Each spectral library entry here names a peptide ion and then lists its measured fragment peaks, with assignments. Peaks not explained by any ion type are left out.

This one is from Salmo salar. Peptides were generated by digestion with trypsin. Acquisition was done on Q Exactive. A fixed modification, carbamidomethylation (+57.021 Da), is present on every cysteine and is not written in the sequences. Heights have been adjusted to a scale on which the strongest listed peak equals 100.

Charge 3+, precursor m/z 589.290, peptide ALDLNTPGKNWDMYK
157.133|100 = a(2)
185.128|26 = b(2)
201.123|57 = internal-LD-CO
216.098|16 = internal-NT
229.118|32 = internal-LD
283.176|12 = internal-PGK
300.155|14 = b(3)
310.176|21 = y(2)
329.181|2 = internal-LNT
343.164|11 = internal-DLN
416.154|2 = internal-NWD
444.210|9 = internal-DLNT
556.243|9 = y(4)
569.770|24 = y(9)^2
583.296|6 = internal-PGKNW
611.291|3 = y(10)-H2O^2
620.291|6 = y(10)^2
668.316|3 = y(11)-H2O^2
677.314|5 = y(11)^2
698.323|17 = internal-PGKNWD
742.318|8 = y(5)
782.361|6 = y(13)-H2O^2
856.360|16 = y(6)
984.465|6 = y(7)
1041.489|13 = y(8)
1120.518|3 = y(9)-H2O
1121.517|8 = y(9)-NH3
1138.534|61 = y(9)
1221.561|2 = y(10)-H2O
1239.583|3 = y(10)
How sure: very high

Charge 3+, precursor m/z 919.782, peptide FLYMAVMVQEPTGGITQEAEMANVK
171.113|30 = internal-AV
228.134|37 = internal-VQ
233.164|48 = a(2)
258.108|27 = internal-QE
261.160|56 = b(2)
302.154|15 = internal-MAV
313.149|33 = internal-PTGG
355.163|12 = internal-QEP
360.223|47 = y(3)
366.146|32 = internal-YMA
424.222|48 = b(3)
431.261|55 = y(4)
562.302|77 = y(5)
598.305|30 = a(5)
626.294|35 = b(5)
691.344|45 = y(6)
725.367|46 = b(6)
762.381|86 = y(7)
773.384|44 = y(15)^2
891.425|59 = y(8)
955.489|14 = b(8)
1002.463|44 = y(9)-NH3
1019.490|42 = y(9)
1120.523|100 = y(10)
1528.746|12 = y(15)-NH3
1545.751|18 = y(15)
How sure: very high